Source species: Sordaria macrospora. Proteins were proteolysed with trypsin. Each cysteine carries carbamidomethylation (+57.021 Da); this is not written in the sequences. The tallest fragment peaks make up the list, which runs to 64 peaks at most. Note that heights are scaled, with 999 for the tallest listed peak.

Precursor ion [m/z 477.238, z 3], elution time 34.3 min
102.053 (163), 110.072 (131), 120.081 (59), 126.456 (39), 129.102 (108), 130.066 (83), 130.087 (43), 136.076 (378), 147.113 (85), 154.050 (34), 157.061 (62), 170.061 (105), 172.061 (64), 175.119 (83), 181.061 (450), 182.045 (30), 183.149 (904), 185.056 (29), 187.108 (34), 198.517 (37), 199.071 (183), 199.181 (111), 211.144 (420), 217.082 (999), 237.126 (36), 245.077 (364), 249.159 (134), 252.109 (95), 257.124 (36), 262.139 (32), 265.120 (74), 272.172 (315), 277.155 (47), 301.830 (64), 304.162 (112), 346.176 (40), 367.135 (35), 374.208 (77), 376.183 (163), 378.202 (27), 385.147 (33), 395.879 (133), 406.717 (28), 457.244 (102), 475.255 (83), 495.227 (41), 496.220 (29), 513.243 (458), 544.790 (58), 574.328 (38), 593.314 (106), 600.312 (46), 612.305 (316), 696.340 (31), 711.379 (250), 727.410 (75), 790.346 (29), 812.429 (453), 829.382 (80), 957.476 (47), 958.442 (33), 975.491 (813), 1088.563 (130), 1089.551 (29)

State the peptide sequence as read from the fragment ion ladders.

The precursor sits at m/z 477.238 with charge 3+, so the neutral mass is 1428.692 Da.

y ladder, read from the C-terminal end, beginning with water plus a proton (19.018):
y1 147.113: +128.095 = K
y2 262.139: +115.026 = D
y3 376.183: +114.044 = N
y4 513.243: +137.060 = H
y5 612.305: +99.062 = V
y6 711.379: +99.074 = V
y7 812.429: +101.050 = T
y8 975.491: +163.062 = Y
y9 1088.563: +113.072 = L/I
Going from the last y ion to the whole peptide (MH+): 341.14 = a gap of unknown composition

Putting the steps together: [341.14 Da]LYTVVHNDK. This is not a full sequence. L stands for leucine or isoleucine, which have the same mass.

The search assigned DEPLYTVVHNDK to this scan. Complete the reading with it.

341.14: DEP, 341.122 by calculation
The peptide's calculated mass is 1428.689 Da.

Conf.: 99%
Annotated peaks: y1 (147.113); y2 (262.139); y3 (376.183); y4 (513.243); y4(2+) (257.124); y5 (612.305); y6 (711.379); y7 (812.429); y7(2+) (406.717); y8 (975.491); y9 (1088.563); y9(2+) (544.790); y10(2+) (593.314); y10(3+) (395.879); b2 (245.077); y1-H2O (129.102); y1-NH3 (130.087); y4-H2O (495.227); y4-NH3 (496.220); y8-H2O (957.476); a2 (217.082); internal PL-CO (183.149); internal PL (211.144); internal LY-CO (249.159); internal HN (252.109); internal YT (265.120); internal LY (277.155); internal HND (367.135); internal PLY (374.208); internal LYT (378.202); internal PLYT (475.255); internal PLYTV (574.328); imm(H) (110.072); imm(Y) (136.076)